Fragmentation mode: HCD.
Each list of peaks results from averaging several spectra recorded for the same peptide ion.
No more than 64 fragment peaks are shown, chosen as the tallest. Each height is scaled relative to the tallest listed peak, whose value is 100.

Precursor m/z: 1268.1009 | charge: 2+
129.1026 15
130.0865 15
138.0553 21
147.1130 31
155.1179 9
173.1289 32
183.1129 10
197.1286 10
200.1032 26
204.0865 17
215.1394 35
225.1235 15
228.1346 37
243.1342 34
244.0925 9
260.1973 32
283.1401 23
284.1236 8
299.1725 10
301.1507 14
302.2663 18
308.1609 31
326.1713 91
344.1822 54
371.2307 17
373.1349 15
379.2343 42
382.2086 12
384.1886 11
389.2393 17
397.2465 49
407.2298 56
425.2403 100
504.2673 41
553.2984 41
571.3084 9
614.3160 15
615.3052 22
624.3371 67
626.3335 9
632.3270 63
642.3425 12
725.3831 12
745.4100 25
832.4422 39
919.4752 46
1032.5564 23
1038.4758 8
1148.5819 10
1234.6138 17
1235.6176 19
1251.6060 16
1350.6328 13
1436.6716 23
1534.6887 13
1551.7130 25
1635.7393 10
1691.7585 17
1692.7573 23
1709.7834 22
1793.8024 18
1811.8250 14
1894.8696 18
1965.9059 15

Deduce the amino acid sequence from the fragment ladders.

The precursor ion at m/z 1268.1009 carries charge 2+, so its neutral mass is 2534.187 Da.

Reading from the C-terminal end, the y series starts at water plus a proton (19.018):
y1 147.1130: +128.0952 = K
y2 260.1973: +113.0843 = L/I
y3 389.2393: +129.0420 = E
y4 504.2673: +115.0280 = D
y5 632.3270: +128.0597 = Q
y6 745.4100: +113.0830 = L/I
y7 832.4422: +87.0322 = S
y8 919.4752: +87.0330 = S
y9 1032.5564: +113.0812 = L/I
y11 1234.6138: +202.0574 = possibly D + S
y13 1436.6716: +202.0578 = possibly A + M, or C + V, or D + S
y14 1551.7130: +115.0414 = tentatively D
y16 1709.7834: +158.0704 = possibly A + S, or G + T
Subtracting the last y ion from MH+: 825.41 = residues not identified by this step

b series, N-terminal end first, starting from the mass of a proton (1.007):
b(n) 225.1235: +224.1162 = residues not identified by this step
b(n) 326.1713: +101.0478 = T
b(n) 425.2403: +99.0690 = V
b(n) 553.2984: +128.0581 = Q
b(n) 624.3371: +71.0387 = A
b(n) 725.3831: +101.0460 = T

Given the precursor mass, the b ion at 725.3831 and the y ion at 1709.7834 break bonds that are 101.04 apart: T

Result: <gap 224.1162>TVQATT<gap 158.0704><gap 115.0414><gap 202.0578><gap 202.0574>LSSLQDELK, incomplete where a mass is shown. L is written for L/I.

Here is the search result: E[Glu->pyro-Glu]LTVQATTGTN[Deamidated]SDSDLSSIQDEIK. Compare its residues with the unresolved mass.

- E[Glu->pyro-Glu]L: calculated 224.116, observed 224.1162
- GT: calculated 158.069, observed 158.0704
- N[Deamidated]: calculated 115.027, observed 115.0414
- SD: calculated 202.059, observed 202.0578
- SD: calculated 202.059, observed 202.0574
Calculated mass 2534.187 Da; observed 2534.187 Da.

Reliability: 99%
Marked peaks:
129.1026 → y1-H2O+
130.0865 → y1-NH3+
147.1130 → y1+
197.1286 → a2+
200.1032 → internal QA
215.1394 → internal LT
225.1235 → b2+
228.1346 → internal VQ
243.1342 → internal EI
244.0925 → internal QD
260.1973 → y2+
283.1401 → internal QAT-H2O
299.1725 → internal VQA
301.1507 → internal QAT
308.1609 → b3-H2O+
326.1713 → b3+
371.2307 → y3-H2O+
373.1349 → internal QDE
389.2393 → y3+
397.2465 → a4+
407.2298 → b4-H2O+
425.2403 → b4+
504.2673 → y4+
553.2984 → b5+
614.3160 → y5-H2O+
615.3052 → y5-NH3+
624.3371 → b6+
632.3270 → y5+
725.3831 → b7+
745.4100 → y6+
832.4422 → y7+
919.4752 → y8+
1032.5564 → y9+
1234.6138 → y11+
1235.6176 → y11+ M+1
1436.6716 → y13+
1534.6887 → y14-NH3+
1551.7130 → y14+
1635.7393 → y15-NH3+
1691.7585 → y16-H2O+
1692.7573 → y16-NH3+
1709.7834 → y16+
1793.8024 → y17-NH3+